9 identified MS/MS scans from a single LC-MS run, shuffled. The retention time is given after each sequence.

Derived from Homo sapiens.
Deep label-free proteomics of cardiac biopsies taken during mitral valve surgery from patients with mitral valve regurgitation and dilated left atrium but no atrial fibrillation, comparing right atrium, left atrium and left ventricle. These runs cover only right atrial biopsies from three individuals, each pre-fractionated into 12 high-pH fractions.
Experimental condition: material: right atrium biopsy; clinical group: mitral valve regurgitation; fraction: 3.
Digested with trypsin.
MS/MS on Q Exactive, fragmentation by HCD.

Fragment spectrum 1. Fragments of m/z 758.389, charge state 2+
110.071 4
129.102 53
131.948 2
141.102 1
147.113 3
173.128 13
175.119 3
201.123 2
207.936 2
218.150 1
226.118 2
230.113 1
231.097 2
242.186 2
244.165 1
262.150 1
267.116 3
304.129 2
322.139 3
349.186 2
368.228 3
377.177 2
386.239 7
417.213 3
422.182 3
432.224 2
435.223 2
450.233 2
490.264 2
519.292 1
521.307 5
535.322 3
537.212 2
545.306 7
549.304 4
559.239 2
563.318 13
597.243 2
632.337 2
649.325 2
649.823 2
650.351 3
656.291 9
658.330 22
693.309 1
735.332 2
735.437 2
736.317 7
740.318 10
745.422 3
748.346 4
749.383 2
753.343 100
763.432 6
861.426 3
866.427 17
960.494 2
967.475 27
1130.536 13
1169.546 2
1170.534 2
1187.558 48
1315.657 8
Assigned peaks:
110.071,imm(H)
173.128,a2
175.119,y1
201.123,b2
242.186,internal-IK
262.150,y2
304.129,internal-GYT-H2O
322.139,internal-GYT
349.186,internal-KGY
368.228,b4-H2O
377.177,y6²⁺
386.239,b4
422.182,y3
435.223,internal-GYTL
450.233,internal-KGYT
521.307,a5
549.304,b5
559.239,y4
632.337,b6-H2O
649.325,y11-H2O²⁺
649.823,y11-NH3²⁺
650.351,b6
656.291,y5
658.330,y11²⁺
735.332,y6-H2O
735.437,a7
736.317,y6-NH3
745.422,b7-H2O
749.383,parent-H2O²⁺
753.343,y6
763.432,b7
866.427,y7
967.475,y8
1130.536,y9
1169.546,y10-H2O
1170.534,y10-NH3
1187.558,y10
1315.657,y11
Plausible peptides: {"SIKGYTLPPHC(cam)SR": "secure, 99%"}
Elution time: 19.6 minutes

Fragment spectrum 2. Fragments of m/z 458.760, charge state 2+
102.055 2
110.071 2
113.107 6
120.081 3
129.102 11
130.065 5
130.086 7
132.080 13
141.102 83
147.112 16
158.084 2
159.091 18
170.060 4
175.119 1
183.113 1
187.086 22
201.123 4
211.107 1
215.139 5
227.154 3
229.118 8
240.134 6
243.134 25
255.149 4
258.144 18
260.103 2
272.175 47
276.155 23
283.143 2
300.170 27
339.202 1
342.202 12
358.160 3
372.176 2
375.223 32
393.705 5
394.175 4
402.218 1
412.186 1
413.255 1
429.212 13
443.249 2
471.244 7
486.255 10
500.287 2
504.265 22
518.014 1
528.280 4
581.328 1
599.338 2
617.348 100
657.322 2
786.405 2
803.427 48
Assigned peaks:
102.055,imm(E)
129.102,y1-H2O
130.086,y1-NH3
147.112,y1
159.091,imm(W)
201.123,internal-EV-CO
211.107,internal-EV-H2O
215.139,internal-LE-CO
229.118,internal-EV
243.134,internal-LE
258.144,y2-H2O
272.175,a2
276.155,y2
300.170,b2
342.202,internal-LEV
358.160,internal-EVE
375.223,y3
393.705,y6-NH3²⁺
402.218,y6²⁺
413.255,b3
429.212,internal-WLE
471.244,internal-LEVE
486.255,y4-H2O
504.265,y4
528.280,internal-WLEV
599.338,y5-H2O
617.348,y5
786.405,y6-NH3
803.427,y6
Plausible peptides: {"LWLEVEK": "secure, 99%"}
Elution time: 40.4 minutes

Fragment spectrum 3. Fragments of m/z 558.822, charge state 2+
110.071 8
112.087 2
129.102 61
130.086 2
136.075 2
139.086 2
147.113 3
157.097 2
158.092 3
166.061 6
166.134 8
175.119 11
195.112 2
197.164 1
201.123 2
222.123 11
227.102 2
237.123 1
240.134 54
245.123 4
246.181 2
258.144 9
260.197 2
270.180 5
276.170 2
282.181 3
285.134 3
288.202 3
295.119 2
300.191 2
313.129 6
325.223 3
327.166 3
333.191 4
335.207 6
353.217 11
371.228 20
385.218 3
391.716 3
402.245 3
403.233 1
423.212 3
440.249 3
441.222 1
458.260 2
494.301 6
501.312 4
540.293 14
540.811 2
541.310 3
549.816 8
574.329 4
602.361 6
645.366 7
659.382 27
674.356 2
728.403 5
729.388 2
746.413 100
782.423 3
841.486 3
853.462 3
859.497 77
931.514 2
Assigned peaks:
112.087,imm(R-NH3)
158.092,y1-NH3
175.119,y1
201.123,internal-IS
240.134,b2-H2O
258.144,b2
288.202,y2
353.217,b3-H2O
371.228,b3
385.218,y3-NH3
402.245,y3
440.249,b4-H2O
458.260,b4
494.301,y9²⁺
501.312,y4
549.816,parent-H2O²⁺
602.361,y5
659.382,y6
728.403,y7-H2O
729.388,y7-NH3
746.413,y7
841.486,y8-H2O
859.497,y8
Plausible peptides: {"EKISGTVNIR": "secure, 99%"}
Elution time: 18.9 minutes

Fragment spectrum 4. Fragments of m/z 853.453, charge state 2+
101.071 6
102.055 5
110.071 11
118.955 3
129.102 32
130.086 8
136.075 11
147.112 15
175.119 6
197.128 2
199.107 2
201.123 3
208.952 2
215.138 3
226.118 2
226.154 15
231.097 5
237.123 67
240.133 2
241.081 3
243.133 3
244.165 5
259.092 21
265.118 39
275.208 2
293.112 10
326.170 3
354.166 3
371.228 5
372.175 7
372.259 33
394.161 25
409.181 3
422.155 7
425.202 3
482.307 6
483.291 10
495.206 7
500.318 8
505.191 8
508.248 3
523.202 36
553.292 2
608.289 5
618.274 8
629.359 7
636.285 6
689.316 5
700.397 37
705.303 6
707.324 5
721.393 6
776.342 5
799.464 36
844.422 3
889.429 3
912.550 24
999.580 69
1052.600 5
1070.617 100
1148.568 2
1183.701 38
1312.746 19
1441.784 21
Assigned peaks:
101.071,imm(Q)
102.055,imm(E)
129.102,y1-H2O
130.086,y1-NH3
136.075,imm(Y)
147.112,y1
201.123,internal-SL
215.138,internal-EI-CO
226.118,internal-QP
226.154,internal-PK
231.097,internal-EE-CO
237.123,a2
241.081,internal-EE-H2O
243.133,internal-EI
259.092,internal-EE
265.118,b2
275.208,y2
293.112,internal-YE
354.166,internal-EEI-H2O
371.228,internal-ASLV
372.175,internal-EEI
372.259,y3
394.161,b3
422.155,internal-YEE
482.307,y4-H2O
483.291,y4-NH3
495.206,a4
500.318,y4
505.191,b4-H2O
523.202,b4
608.289,a5
618.274,b5-H2O
629.359,y5
636.285,b5
689.316,b6-H2O
700.397,y6
707.324,b6
721.393,y13²⁺
776.342,b7-H2O
799.464,y7
889.429,b8-H2O
912.550,y8
999.580,y9
1052.600,y10-H2O
1070.617,y10
1183.701,y11
1312.746,y12
1441.784,y13
Plausible peptides: {"TYEEIASLVAEQPKK": "secure, 99%"}
Elution time: 41.9 minutes

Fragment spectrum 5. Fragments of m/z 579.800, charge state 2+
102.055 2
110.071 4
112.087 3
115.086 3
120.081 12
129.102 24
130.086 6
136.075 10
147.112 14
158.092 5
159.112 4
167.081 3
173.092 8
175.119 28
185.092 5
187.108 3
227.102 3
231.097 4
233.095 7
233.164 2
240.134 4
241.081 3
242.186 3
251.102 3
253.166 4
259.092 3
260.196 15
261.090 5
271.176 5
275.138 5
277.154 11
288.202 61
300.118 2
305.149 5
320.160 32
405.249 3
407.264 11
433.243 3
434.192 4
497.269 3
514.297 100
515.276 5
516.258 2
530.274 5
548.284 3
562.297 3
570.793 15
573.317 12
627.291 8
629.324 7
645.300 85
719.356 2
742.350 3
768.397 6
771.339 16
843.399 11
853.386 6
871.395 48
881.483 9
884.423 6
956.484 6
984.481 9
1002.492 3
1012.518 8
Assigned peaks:
102.055,a1
112.087,imm(R-NH3)
158.092,y1-NH3
175.119,y1
227.102,internal-PE
233.095,a2
261.090,b2
271.176,y2-NH3
288.202,y2
497.269,y4-NH3
514.297,y4
515.276,y8²⁺
516.258,internal-MLRD
530.274,b4
570.793,parent-H2O²⁺
627.291,b5-H2O
629.324,y5
645.300,b5
742.350,b6
768.397,y6-NH3
843.399,a7
853.386,b7-H2O
871.395,b7
881.483,y7-NH3
956.484,a8
984.481,b8
1012.518,y8-NH3
Plausible peptides: {"EMLRDPELR": "secure, 99%"}
Elution time: 23.0 minutes

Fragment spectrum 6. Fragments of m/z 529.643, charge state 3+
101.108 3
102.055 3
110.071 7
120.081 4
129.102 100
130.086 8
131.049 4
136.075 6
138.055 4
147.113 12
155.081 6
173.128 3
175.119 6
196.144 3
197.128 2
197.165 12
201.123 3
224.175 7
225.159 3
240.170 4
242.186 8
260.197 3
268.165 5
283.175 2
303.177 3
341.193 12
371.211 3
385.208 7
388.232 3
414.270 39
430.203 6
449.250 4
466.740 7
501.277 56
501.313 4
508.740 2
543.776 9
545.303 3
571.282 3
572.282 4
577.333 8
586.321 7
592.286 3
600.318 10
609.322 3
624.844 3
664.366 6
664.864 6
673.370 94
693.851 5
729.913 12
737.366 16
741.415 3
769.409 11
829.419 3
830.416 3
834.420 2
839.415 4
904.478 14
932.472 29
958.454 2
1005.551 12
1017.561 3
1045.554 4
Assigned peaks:
101.108,a1
110.071,imm(H)
129.102,y1-H2O
130.086,y1-NH3
136.075,imm(Y)
147.113,y1
224.175,b2-H2O
225.159,b2-NH3
242.186,b2
260.197,y2
268.165,internal-PGI
283.175,b5-NH3²⁺
341.193,internal-PSR
414.270,y4
449.250,y12³⁺
577.333,y5
592.286,internal-PPPHY
624.844,y11²⁺
664.366,b12²⁺
664.864,y12-NH3²⁺
673.370,y12²⁺
729.913,y13²⁺
1005.551,y9
Plausible peptides: {"KLPSRPPPHYPGIK": "secure, 99%"}
Elution time: 19.5 minutes

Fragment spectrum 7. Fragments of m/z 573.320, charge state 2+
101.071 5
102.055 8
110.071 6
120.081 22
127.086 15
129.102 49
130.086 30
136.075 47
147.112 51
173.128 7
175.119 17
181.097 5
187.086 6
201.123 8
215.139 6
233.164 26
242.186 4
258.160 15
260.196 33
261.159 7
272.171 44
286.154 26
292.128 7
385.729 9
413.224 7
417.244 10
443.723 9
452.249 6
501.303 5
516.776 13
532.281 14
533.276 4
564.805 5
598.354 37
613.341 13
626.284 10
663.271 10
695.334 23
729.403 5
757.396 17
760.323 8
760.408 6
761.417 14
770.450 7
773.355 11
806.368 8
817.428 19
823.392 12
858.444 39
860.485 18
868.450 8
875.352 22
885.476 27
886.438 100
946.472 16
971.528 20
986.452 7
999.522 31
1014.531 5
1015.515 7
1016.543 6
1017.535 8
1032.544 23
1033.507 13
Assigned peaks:
101.071,imm(Q)
102.055,imm(E)
120.081,imm(F)
129.102,y1-H2O
130.086,y1-NH3
147.112,y1
233.164,a2
242.186,y2-H2O
260.196,y2
261.159,b2
385.729,y6²⁺
443.723,b7²⁺
516.776,y8²⁺
532.281,b4
564.805,parent-NH3²⁺
729.403,a6
757.396,b6
770.450,y6
858.444,a7
868.450,y7-NH3
885.476,y7
886.438,b7
971.528,a8
999.522,b8
1014.531,y8-H2O
1015.515,y8-NH3
1032.544,y8
Plausible peptides: {"LFDRPQELK": "secure, 99%"}
Elution time: 25.5 minutes

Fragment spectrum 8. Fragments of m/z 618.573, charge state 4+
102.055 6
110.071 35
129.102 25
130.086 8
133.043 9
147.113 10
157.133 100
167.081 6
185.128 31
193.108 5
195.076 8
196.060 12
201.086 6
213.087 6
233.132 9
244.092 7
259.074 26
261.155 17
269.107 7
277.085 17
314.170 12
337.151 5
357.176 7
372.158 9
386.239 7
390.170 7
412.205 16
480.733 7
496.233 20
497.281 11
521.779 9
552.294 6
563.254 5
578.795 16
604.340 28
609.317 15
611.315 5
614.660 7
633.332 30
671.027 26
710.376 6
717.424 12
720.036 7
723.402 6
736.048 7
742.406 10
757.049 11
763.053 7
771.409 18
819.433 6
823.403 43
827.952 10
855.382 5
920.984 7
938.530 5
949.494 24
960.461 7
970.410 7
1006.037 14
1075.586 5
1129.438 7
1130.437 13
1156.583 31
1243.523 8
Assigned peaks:
102.055,imm(E)
110.071,imm(H)
129.102,y1-H2O
130.086,y1-NH3
147.113,y1
157.133,a2
185.128,b2
244.092,internal-GGE
259.074,internal-EM(ox)-H2O
261.155,y2
277.085,internal-EM(ox)
314.170,b3
357.176,internal-LGGE
372.158,internal-IEM(ox)-H2O
386.239,internal-LGSK
390.170,internal-IEM(ox)
412.205,y7²⁺
480.733,y8²⁺
497.281,y4
563.254,internal-PNDHV
578.795,y10²⁺
633.332,y18³⁺
671.027,y19³⁺
720.036,y20³⁺
763.053,y21³⁺
771.409,y14²⁺
819.433,y15-NH3²⁺
823.403,y7
827.952,y15²⁺
920.984,y17²⁺
949.494,y18²⁺
960.461,y8
1006.037,y19²⁺
1156.583,y10
Plausible peptides: {"AIEM(ox)LGGELGSKIPVHPNDHVNK": "secure, 99%"}
Elution time: 36.4 minutes

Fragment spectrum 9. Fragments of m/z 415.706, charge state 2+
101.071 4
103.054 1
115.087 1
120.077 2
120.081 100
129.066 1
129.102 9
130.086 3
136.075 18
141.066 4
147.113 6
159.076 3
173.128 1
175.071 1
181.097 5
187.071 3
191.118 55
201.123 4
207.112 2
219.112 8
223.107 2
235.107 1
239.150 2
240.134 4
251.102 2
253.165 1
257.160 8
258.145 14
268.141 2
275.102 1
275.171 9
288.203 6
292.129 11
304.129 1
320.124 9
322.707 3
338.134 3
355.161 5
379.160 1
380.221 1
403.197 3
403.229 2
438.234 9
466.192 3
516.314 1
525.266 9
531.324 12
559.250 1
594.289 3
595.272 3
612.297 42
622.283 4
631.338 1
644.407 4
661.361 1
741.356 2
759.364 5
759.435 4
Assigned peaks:
101.071,imm(Q)
120.081,imm(F)
129.102,y1-H2O
130.086,y1-NH3
136.075,imm(Y)
147.113,y1
175.071,internal-SS
191.118,a2
207.112,internal-FS-CO
219.112,b2
223.107,internal-SY-CO
235.107,internal-FS
251.102,internal-SY
257.160,y2-H2O
258.145,y2-NH3
275.171,y2
292.129,internal-YQ
320.124,internal-SSY-H2O
338.134,internal-SSY
379.160,internal-SYQ
438.234,y3
466.192,internal-SSYQ
525.266,y4
594.289,y5-H2O
595.272,y5-NH3
612.297,y5
741.356,y6-H2O
759.364,y6
Plausible peptides: {"AFSSYQK": "secure, 99%"}
Elution time: 11.5 minutes